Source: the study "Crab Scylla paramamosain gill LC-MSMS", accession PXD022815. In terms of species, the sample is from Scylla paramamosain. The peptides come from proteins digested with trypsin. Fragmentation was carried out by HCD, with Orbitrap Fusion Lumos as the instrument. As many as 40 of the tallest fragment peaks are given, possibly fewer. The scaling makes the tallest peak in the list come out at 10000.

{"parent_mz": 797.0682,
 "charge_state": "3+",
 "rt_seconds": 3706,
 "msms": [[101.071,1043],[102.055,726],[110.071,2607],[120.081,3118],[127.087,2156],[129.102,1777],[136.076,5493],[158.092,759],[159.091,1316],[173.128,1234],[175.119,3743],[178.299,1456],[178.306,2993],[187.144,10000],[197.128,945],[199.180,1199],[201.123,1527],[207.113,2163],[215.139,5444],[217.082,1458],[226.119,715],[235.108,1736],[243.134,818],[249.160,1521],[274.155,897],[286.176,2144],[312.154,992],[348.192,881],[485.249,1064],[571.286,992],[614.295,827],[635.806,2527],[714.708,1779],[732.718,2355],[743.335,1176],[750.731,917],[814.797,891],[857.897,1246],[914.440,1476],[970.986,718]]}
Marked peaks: 175.119 y1 +R; 485.249 y3 +FY; 614.295 y4 +E; 743.335 y5 +E; 571.286 y8(2+) +LER; 635.806 y9(2+) +E; 857.897 y13(2+); 914.440 y14(2+) +L; 970.986 y15(2+) +I; 215.139 b2 +TL; 286.176 b3 +A; 158.092 y1-NH3; 197.128 b2-H2O; 187.144 a2; 173.128 int. LS-CO; 201.123 int. LS; 207.113 int. AY-CO; 217.082 int. SE; 235.108 int. AY; 243.134 int. EL; 348.192 int. LAY; 102.055 imm E; 120.081 imm F; 136.076 imm Y
Matches:
* TLAYILSELDELEREEFYR: 99%
Formula: C108H165N25O36; Theoretical neutral mass: 2388.1849 Da; Precursor mass error: -0.9 ppm; Bond coverage: 11 of 18; From protein: V-type proton ATPase subunit D (O3P69_018729, A0AAW0SSM8); Organism: Scylla paramamosain; Order taken from the database: T1-L2, S7-D10, L12-R14, F17-Y18